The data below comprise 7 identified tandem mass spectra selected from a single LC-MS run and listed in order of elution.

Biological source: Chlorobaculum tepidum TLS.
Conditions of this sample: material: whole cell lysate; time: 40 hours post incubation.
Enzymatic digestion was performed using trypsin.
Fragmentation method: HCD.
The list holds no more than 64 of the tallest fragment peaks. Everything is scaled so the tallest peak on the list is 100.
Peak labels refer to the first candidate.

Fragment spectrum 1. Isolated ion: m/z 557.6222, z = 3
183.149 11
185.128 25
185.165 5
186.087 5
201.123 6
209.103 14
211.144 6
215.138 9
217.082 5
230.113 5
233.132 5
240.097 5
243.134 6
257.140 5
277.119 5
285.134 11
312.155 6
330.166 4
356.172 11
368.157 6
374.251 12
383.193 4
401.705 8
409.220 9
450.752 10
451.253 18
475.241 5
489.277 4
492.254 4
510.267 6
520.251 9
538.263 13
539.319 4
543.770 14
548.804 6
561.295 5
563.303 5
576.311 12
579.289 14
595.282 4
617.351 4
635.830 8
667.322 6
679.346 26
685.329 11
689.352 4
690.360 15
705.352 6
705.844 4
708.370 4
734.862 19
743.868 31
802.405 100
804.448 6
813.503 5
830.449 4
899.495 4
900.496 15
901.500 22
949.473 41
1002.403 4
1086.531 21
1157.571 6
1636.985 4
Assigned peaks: 185.128 b2, 201.123 int. SI, 209.103 int. AH, 215.138 int. LE-CO, 217.082 int. ES, 243.134 int. LE, 257.140 int. HF-CO, 285.134 int. HF, 312.155 int. LES-H2O, 330.166 int. LES, 356.172 int. AHF, 374.251 y3, 383.193 b4-H2O, 401.705 y7++, 409.220 int. SIAH, 475.241 y8++, 489.277 y4, 543.770 y9++, 576.311 y5, 579.289 y10++, 635.830 y11++, 679.346 y12++, 705.352 y6, 734.862 y13-H2O++, 743.868 y13++, 802.405 y7, 949.473 y8, 1086.531 y9, 1157.571 y10
Likeliest peptide: ALESIAHFPESDAKR
ID confidence: 0.99

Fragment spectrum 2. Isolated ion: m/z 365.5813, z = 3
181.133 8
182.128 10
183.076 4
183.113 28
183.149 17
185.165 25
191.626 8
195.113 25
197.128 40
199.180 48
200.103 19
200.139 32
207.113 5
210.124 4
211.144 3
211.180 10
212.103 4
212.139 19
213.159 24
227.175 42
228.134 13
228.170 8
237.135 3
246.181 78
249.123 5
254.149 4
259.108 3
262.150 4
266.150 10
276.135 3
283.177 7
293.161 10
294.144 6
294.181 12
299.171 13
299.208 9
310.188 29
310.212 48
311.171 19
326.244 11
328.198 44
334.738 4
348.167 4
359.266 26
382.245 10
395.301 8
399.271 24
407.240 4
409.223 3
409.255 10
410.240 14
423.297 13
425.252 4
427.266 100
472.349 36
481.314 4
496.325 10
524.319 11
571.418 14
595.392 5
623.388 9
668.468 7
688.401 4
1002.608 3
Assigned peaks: 182.128 b2-H2O, 183.113 b2-NH3, 185.165 int. VL-CO, 197.128 int. VP, 199.180 int. LI-CO, 200.103 int. AQ, 200.139 b2, 213.159 int. VL, 227.175 int. LI, 228.134 int. QV, 228.170 y2-H2O, 246.181 y2, 254.149 b5-NH3++, 299.171 int. AQV, 310.188 b3-H2O, 310.212 int. PVL, 311.171 b3-NH3, 326.244 int. VLI, 328.198 b3, 334.738 y6++, 359.266 y3, 399.271 a4, 409.255 b4-H2O, 410.240 b4-NH3, 423.297 int. PVLI, 427.266 b4, 472.349 y4, 496.325 a5, 524.319 b5, 571.418 y5, 595.392 a6, 623.388 b6, 668.468 y6
Likeliest peptide: KAQVPVLIVK
ID confidence: 0.99

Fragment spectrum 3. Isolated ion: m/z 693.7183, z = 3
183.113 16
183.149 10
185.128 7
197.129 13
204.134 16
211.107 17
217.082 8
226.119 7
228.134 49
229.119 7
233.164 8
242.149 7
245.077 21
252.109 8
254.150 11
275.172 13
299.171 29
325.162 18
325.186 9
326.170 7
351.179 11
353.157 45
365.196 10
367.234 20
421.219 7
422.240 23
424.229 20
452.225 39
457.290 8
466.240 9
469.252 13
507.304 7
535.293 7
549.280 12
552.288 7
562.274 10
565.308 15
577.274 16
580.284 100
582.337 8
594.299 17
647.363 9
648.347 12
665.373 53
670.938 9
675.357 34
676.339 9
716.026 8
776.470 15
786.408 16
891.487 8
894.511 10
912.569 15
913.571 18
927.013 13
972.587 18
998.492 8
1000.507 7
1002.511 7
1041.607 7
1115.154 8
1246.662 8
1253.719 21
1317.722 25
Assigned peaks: 204.134 y2, 211.107 b2-NH3, 228.134 b2, 275.172 y3, 299.171 b3, 325.186 int. PVQ, 351.179 int. VNH, 422.240 y4, 594.299 b11-NH3++, 776.470 y7, 972.587 y9, 1253.719 y12-CH4SO, 1317.722 y12
Likeliest peptide: LNAIVNHPTM(+15.99)PVQIIFAGK
ID confidence: 0.90

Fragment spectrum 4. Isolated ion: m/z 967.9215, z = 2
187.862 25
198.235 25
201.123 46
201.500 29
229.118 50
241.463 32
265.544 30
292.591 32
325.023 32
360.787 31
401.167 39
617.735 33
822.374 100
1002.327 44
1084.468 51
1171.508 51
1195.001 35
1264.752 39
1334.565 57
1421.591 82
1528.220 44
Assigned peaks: 201.123 a2, 229.118 b2, 401.167 b4, 822.374 y7, 1084.468 y9, 1171.508 y10, 1334.565 y11, 1421.591 y12
Likeliest peptide: DLDGLSYSFDFGEGQER
ID confidence: 0.90

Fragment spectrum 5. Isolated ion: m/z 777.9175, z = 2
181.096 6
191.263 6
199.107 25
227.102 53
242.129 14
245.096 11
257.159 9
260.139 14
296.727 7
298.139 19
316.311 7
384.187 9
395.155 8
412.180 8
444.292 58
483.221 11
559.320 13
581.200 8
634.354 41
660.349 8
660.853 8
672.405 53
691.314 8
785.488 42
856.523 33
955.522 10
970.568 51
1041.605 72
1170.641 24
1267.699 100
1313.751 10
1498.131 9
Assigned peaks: 181.096 int. TP-H2O, 199.107 int. TP, 227.102 int. PE, 257.159 y2-NH3, 260.139 a2, 298.139 int. PEA, 412.180 int. PEAN, 444.292 y4, 483.221 int. PEANA, 559.320 y5, 634.354 y12++, 672.405 y6, 785.488 y7, 856.523 y8, 970.568 y9, 1041.605 y10, 1170.641 y11, 1267.699 y12
Likeliest peptide: WTPEANAILDGIVR
ID confidence: 0.99

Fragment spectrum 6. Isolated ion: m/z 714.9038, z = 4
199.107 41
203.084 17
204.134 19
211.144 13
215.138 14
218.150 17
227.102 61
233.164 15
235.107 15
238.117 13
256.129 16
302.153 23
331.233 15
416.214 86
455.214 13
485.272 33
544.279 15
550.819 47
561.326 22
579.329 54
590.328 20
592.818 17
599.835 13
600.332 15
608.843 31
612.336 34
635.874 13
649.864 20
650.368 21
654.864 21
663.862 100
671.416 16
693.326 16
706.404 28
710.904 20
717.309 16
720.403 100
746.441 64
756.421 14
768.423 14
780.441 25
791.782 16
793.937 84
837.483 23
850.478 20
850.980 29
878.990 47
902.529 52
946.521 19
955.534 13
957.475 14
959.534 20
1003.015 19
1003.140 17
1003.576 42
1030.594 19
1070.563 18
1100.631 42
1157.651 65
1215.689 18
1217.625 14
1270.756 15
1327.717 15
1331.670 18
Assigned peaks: 199.107 int. PT, 211.144 int. PI, 218.150 y2, 235.107 int. SF, 238.117 int. GPT-H2O, 256.129 int. GPT, 331.233 y3, 416.214 int. GKTE, 485.272 b5, 550.819 y11++, 561.326 y5, 579.329 y12++, 590.328 b12++, 635.874 y13++, 663.862 b13++, 720.403 b14++, 746.441 y7, 793.937 b15++, 850.478 b16++, 850.980 b16++ iso1, 878.990 b17++, 902.529 y9, 959.534 y19-NH3++, 1003.576 y10, 1100.631 y11, 1157.651 y12
Likeliest peptide: AGLKDPSRPIGSFIFLGPTGVGKTELAK
ID confidence: 0.90

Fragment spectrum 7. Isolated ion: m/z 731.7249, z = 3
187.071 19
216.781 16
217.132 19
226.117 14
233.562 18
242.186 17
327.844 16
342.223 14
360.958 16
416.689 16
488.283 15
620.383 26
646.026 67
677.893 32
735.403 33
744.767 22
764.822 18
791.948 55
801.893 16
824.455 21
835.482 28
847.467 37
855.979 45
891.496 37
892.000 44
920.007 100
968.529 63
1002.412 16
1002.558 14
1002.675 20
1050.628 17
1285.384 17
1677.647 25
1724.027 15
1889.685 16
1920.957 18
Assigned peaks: 187.071 b2, 226.117 int. GAP, 620.383 y12++, 646.026 y19+++, 677.893 y13++, 735.403 y14++, 791.948 y15++, 847.467 y16-NH3++, 855.979 y16++, 891.496 y17++, 892.000 y17++ iso1, 920.007 y18++, 968.529 y19++
Likeliest peptide: EGAPGAQLDDLVAALGALAERR
ID confidence: 0.90